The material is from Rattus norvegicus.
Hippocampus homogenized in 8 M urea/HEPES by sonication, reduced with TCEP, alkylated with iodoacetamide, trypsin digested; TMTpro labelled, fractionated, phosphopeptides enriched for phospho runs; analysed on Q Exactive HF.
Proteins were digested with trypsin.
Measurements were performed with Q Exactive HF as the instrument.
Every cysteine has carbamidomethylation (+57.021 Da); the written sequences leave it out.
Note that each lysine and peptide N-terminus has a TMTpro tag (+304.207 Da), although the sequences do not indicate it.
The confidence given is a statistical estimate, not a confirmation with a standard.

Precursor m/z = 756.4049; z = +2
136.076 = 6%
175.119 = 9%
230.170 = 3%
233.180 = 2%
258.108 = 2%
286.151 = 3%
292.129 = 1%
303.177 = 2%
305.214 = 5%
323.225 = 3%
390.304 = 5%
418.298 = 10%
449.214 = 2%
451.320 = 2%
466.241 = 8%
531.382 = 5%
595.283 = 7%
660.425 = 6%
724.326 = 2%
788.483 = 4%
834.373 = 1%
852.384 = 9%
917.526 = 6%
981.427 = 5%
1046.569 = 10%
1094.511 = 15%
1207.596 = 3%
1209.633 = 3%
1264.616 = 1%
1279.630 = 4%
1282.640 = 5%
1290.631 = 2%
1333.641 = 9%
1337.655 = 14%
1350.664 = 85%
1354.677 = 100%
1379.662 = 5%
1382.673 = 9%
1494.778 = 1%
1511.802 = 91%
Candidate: ILEQEEYQR
Posterior probability: 99%
Competing matches: nothing close
PTMs: only the fixed ones
Calculated mass: 1510.7952 Da
Precursor mass error: +0.0 ppm
Matched intensity: 46%
Bond coverage: 8 of 8
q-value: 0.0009
Specificity: one end was not made by the enzyme
Explained peaks:
- parent+, 1511.802
- y8+, 1094.511
- b1+, 418.298
- b6+, 1046.569
- y6+, 852.384
- y1+, 175.119
- y3+, 466.241
- y4+, 595.283
- b3+, 660.425
- imm(Y), 136.076
- b5+, 917.526
- b2+, 531.382
- y7+, 981.427
- a1+, 390.304
- intact tag, 305.214
- b4+, 788.483
- y2-NH3+, 286.151
- b7+, 1209.633
- y5+, 724.326
- y3-NH3+, 449.214
- y2+, 303.177
- y6-H2O+, 834.373